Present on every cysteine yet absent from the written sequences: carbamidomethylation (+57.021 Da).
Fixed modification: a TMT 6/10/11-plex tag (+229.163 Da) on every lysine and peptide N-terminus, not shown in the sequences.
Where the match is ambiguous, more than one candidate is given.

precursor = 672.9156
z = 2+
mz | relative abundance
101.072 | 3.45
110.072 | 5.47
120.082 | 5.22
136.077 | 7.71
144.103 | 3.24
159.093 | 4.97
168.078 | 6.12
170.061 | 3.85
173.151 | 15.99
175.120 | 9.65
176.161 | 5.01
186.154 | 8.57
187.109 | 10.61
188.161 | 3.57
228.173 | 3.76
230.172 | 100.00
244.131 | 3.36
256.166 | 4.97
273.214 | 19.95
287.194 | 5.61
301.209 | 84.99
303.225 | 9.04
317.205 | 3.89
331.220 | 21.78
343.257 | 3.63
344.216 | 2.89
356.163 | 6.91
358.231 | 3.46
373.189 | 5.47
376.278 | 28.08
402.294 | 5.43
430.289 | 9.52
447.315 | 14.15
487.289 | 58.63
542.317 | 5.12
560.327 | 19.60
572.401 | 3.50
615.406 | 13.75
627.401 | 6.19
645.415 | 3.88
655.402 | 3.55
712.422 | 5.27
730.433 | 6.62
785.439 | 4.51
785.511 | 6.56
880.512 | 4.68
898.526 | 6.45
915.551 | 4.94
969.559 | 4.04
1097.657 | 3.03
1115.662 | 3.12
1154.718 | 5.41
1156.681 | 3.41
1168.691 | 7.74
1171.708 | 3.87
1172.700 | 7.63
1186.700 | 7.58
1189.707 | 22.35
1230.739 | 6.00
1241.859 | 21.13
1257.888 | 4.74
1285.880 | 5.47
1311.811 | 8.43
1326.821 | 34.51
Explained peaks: 376.278 y1+ +K | 447.315 y2+ +A | 358.231 b1+ +Q | 785.439 b5+ | 898.526 b6+ +L | 969.559 b7+ +A | 430.289 y2-NH3+ | 880.512 b6-H2O+ | 101.072 imm Q | 230.172 tag ion
Possible peptides:
* QNEALLAK, 0.90
Modified residues: only the fixed ones | Molecular formula: C54[13C]8H107N13[15N]2O17 | Calculated mass: 1343.8178 Da | Error: -0.9 ppm | Explained intensity: 24% | Backbone bonds with an ion: 4 of 7 | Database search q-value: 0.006

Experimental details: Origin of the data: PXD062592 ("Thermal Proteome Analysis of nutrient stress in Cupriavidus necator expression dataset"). Organism(s): Cupriavidus necator H16. Sample details: strain: H16; material: cells. The peptides result from digestion with trypsin. Run on Q Exactive. Multiply charged fragments may be listed at their singly charged m/z, since the data were charge-deconvoluted.